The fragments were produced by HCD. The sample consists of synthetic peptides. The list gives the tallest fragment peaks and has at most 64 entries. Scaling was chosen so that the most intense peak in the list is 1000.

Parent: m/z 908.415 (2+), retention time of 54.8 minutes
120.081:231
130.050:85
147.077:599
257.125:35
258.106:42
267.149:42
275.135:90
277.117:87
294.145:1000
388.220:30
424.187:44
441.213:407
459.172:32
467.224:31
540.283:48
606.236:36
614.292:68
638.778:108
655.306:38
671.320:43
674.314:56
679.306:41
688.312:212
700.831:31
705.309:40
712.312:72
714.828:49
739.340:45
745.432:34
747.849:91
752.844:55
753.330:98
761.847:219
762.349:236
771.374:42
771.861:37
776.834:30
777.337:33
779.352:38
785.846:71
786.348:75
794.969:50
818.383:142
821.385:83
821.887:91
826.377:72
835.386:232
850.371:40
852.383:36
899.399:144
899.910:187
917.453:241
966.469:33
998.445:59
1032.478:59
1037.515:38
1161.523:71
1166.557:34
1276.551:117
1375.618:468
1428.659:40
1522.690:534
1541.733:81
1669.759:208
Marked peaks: 147.077 = y1, 294.145 = y2, 441.213 = y3, 540.283 = y4, 655.306 = y5, 998.445 = y8, 467.224 = b4, 614.292 = b5, 671.320 = b6, 818.383 = b7, 917.453 = b8, 1032.478 = b9, 1161.523 = b10, 1276.551 = b11, 638.778 = b11^2, 1375.618 = b12, 688.312 = b12^2, 1522.690 = b13, 761.847 = b13^2, 1669.759 = b14, 835.386 = b14^2, 130.050 = y1-NH3, 277.117 = y2-NH3, 424.187 = y3-NH3, 679.306 = b12-H2O^2, 752.844 = b13-H2O^2, 826.377 = b14-H2O^2, 899.910 = precursor-NH3^2, 459.172 = VDED internal, 120.081 = immonium F, 762.349 = b13^2 iso1
Candidate peptides:
1) LHDTFGFVDEDVFFQ (confident)
Chemical formula: C86H114N18O26
Calculated monoisotopic mass: 1814.8152 Da
Precursor neutral mass: 1814.815 Da
Stretches of unproven order: L1-T4